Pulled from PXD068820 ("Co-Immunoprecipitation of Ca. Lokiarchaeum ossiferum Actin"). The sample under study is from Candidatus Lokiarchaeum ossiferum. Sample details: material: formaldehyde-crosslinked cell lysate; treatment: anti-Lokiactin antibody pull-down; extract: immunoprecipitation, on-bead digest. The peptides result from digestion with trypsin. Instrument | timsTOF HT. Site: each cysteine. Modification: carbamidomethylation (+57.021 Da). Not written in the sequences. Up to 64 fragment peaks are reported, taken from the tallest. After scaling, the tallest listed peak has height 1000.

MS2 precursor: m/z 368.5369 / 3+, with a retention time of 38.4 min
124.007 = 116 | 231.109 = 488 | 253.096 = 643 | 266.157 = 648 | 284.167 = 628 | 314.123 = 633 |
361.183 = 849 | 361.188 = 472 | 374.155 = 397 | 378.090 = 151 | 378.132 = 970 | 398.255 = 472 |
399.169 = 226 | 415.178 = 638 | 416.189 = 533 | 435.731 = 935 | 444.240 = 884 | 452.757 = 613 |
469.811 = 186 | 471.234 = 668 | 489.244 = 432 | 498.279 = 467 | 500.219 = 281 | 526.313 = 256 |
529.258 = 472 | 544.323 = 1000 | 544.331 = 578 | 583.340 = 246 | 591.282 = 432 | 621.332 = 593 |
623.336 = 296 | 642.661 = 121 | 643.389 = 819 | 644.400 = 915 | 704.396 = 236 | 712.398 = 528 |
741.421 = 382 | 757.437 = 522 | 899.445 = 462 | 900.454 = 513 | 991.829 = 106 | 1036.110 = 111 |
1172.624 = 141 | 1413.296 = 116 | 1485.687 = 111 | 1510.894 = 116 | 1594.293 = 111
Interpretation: AQFNVFLHK (99%)
PTMs: none | Elemental formula: C53H78N14O12 | Error: -3.2 ppm | Order taken from the database: A1-Q2, F6-L7, H8-K9
Fragment assignments:
m/z 284.167: y2
m/z 544.323: y4
m/z 643.389: y5
m/z 757.437: y6
m/z 452.757: y7++
m/z 526.313: y4-H2O
m/z 444.240: y7-NH3++
m/z 361.188: internal FNV
m/z 489.244: internal QFNV